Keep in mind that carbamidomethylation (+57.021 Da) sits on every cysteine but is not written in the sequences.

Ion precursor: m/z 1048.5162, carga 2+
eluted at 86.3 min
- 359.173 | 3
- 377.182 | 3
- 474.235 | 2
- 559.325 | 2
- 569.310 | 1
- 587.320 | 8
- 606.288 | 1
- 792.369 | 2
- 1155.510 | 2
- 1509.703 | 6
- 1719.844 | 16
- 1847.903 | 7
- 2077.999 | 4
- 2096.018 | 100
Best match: FTQPLPTGVEAYWTGDWK
Certainty: 0.90
Mods: none
Chemical formula: C100H138N22O28
Precursor error: +6.1 ppm
Explained intensity: 98%
Bonds covered: 7 of 17
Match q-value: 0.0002
Observed mass: 2095.018 Da
Assigned peaks: 606.288 = y5+, 792.369 = y6+, 1155.510 = y9+, 1509.703 = y13+, 1719.844 = y15+, 1847.903 = y16+, 377.182 = b3+, 474.235 = b4+, 587.320 = b5+, 359.173 = b3-H2O+, 569.310 = b5-H2O+, 559.325 = a5+, 2096.018 = p+

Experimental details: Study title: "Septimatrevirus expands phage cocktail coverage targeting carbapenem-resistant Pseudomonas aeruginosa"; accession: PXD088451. Proteolysis was carried out with trypsin. Instrument of acquisition: timsTOF HT.